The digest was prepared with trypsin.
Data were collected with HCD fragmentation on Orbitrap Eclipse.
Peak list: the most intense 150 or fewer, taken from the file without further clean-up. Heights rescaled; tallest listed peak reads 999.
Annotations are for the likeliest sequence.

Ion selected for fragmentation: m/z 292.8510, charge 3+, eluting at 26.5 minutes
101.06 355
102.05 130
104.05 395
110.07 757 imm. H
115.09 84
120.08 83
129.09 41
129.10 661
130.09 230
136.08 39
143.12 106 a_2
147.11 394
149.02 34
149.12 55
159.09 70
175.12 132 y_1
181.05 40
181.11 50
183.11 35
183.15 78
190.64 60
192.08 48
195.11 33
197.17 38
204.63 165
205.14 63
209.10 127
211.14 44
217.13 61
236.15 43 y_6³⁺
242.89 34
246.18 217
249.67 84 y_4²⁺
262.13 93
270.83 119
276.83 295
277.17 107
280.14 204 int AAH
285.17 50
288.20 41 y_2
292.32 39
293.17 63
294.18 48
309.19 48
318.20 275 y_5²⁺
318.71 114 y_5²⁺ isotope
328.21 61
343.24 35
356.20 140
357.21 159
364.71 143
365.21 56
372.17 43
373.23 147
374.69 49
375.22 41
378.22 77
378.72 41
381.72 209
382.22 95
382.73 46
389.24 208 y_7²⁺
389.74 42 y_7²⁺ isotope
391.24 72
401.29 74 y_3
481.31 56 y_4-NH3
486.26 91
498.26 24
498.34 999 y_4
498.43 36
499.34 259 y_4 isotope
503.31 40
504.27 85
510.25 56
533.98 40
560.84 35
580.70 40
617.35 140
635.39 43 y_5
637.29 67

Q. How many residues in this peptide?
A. Number of residues: 8.

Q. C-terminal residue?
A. R, arginine.

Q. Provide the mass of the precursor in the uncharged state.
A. 875.531 Da, which is the difference m/z − 1.00728 multiplied by 3.

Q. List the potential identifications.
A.
* VAAHPILR, probability 99%